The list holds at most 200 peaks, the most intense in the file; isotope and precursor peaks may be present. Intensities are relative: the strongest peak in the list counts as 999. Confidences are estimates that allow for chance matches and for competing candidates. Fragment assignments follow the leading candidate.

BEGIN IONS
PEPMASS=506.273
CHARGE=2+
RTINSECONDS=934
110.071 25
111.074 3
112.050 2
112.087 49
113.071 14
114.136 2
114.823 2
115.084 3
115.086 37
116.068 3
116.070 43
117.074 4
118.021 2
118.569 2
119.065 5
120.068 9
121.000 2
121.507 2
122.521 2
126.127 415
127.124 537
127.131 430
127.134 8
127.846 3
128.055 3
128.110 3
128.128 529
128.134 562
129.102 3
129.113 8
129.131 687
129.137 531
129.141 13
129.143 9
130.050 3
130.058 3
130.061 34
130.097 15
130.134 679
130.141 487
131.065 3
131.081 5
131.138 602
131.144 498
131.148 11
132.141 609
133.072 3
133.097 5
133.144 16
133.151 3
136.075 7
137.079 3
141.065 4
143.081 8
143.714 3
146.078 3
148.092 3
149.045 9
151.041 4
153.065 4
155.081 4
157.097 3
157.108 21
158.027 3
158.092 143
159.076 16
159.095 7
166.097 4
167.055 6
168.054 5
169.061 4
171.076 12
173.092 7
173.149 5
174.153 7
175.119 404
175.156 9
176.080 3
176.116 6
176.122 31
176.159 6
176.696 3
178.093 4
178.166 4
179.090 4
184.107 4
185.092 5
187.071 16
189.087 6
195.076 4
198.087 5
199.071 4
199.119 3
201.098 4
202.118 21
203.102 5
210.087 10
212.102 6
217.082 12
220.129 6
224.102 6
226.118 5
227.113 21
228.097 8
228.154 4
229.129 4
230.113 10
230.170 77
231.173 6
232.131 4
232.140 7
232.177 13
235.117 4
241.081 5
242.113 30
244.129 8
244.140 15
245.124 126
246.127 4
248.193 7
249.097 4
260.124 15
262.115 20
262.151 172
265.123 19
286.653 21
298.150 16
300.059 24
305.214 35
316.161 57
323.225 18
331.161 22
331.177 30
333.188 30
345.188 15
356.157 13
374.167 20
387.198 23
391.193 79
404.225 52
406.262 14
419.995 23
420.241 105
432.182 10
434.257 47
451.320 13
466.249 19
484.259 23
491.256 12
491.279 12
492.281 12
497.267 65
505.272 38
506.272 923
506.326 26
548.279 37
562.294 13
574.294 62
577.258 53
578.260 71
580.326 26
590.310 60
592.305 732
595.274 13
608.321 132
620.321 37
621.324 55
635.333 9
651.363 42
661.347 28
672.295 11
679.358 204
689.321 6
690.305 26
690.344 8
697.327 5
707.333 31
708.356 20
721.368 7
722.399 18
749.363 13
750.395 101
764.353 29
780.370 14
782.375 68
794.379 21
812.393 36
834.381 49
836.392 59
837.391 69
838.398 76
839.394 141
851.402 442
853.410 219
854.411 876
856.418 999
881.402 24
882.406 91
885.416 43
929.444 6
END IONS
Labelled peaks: 175.119 [y1], 262.151 [y2], 333.188 [y3], 404.225 [y4], 592.305 [y6], 420.241 [b1], 608.321 [b3], 679.358 [b4], 750.395 [b5], 157.108 [y1-H2O], 158.092 [y1-NH3], 244.140 [y2-H2O], 245.124 [y2-NH3], 316.161 [y3-NH3], 387.198 [y4-NH3], 574.294 [y6-H2O], 590.310 [b3-H2O], 661.347 [b4-H2O], 580.326 [a3], 651.363 [a4], 722.399 [a5], 497.267 [precursor-H2O++], 506.272 [precursor++], 212.102 [int AAS-H2O], 226.118 [int TAA-H2O], 230.113 [int AAS], 242.113 [int STA-H2O], 244.129 [int TAA], 260.124 [int STA], 331.161 [int STAA], 112.087 [immonium R-NH3], 129.113 [immonium R], 305.214 [cleaved tag], 126.127 [tag reporter], 127.124 [tag reporter], 127.131 [tag reporter], 127.134 [tag reporter], 128.128 [tag reporter], 128.134 [tag reporter], 129.131 [tag reporter], 129.137 [tag reporter], 129.141 [tag reporter], 129.143 [tag reporter], 130.134 [tag reporter], 130.141 [tag reporter], 131.138 [tag reporter], 131.144 [tag reporter], 131.148 [tag reporter], 132.141 [tag reporter], 133.144 [tag reporter], 133.151 [tag reporter], 159.095 [y1-NH3 isotope], 246.127 [y2-NH3 isotope]
Putative peptide: [+304.2071]-DSTAASR
Probability: 0.95
Alternatives: n/a
Calculated monoisotopic mass: 1010.5317 Da | Backbone bonds with an ion: 5 of 6 | Precursor neutral mass: 1010.531 Da | Stretches of unproven order: S2-T3

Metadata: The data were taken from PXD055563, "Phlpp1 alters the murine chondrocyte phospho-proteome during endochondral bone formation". Species: Mus musculus. Sample conditions: material: chondrocytes; extract: total protein (unenriched); fraction: 11. Peptides were produced with trypsin as the protease. MS used: Orbitrap Fusion Lumos.